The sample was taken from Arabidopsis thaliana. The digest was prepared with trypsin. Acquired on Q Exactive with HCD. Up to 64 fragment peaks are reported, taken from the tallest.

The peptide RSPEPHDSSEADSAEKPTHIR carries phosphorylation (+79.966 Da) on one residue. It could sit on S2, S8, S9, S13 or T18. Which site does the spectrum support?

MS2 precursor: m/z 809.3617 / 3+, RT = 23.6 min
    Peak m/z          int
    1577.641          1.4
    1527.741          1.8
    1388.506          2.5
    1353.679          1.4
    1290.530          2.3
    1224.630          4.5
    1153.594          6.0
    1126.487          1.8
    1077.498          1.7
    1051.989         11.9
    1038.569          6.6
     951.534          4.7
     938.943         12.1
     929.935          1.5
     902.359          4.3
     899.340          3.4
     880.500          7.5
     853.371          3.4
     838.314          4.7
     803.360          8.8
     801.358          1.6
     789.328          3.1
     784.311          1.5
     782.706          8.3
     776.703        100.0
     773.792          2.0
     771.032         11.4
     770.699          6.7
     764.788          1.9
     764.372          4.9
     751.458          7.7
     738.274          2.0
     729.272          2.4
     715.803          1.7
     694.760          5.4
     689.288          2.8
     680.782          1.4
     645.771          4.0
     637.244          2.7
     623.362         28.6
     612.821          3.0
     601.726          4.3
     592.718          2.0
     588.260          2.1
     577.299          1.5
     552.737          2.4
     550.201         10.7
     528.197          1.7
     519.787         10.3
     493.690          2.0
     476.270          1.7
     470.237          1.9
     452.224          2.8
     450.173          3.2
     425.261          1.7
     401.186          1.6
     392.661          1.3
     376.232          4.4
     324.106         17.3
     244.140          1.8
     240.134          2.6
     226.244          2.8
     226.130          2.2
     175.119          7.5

The modification is assigned to S2: RS(ph)PEPHDSSEADSAEKPTHIR. For b2 at 324.106, y17^2 at 938.943 and y19^2 at 1051.989, S2 gives a match and placement on S8 gives none. For b2 at 324.106, y17^2 at 938.943 and y19^2 at 1051.989, S2 gives a match and placement on S9 gives none. Putting the modification on S2 matches b2 at 324.106, y17^2 at 938.943 and y19^2 at 1051.989; putting it on S13 does not.

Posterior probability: 0.99
Fragment matches: 175.119 y1; 425.261 y3; 623.362 y5; 751.458 y6; 376.232 y6^2; 880.500 y7; 951.534 y8; 476.270 y8^2; 1038.569 y9; 519.787 y9^2; 1153.594 y10; 577.299 y10^2; 1224.630 y11; 612.821 y11^2; 1353.679 y12; 1527.741 y14; 764.372 y14^2; 938.943 y17^2; 1051.989 y19^2; 324.106 b2; 550.201 b4; 784.311 b6; 392.661 b6^2; 899.340 b7; 450.173 b7^2; 493.690 b8^2; 601.726 b10^2; 637.244 b11^2; 1388.506 b12; 694.760 b12^2; 738.274 b13^2; 773.792 b14^2; 838.314 b15^2; 902.359 b16^2; 1126.487 b20^2; 929.935 y17-H2O^2; 226.130 b2-H3PO4; 452.224 b4-H3PO4; 801.358 b7-H3PO4; 401.186 b7-H3PO4^2; 528.197 b9-H2O^2; 552.737 b10-H3PO4^2; 592.718 b10-H2O^2; 588.260 b11-H3PO4^2; 1290.530 b12-H3PO4; 645.771 b12-H3PO4^2; 689.288 b13-H3PO4^2; 729.272 b13-H2O^2; 764.788 b14-H2O^2; 1577.641 b15-H3PO4; 789.328 b15-H3PO4^2; 853.371 b16-H3PO4^2; 1077.498 b20-H3PO4^2; 776.703 precursor-H3PO4^3; 803.360 precursor-H2O^3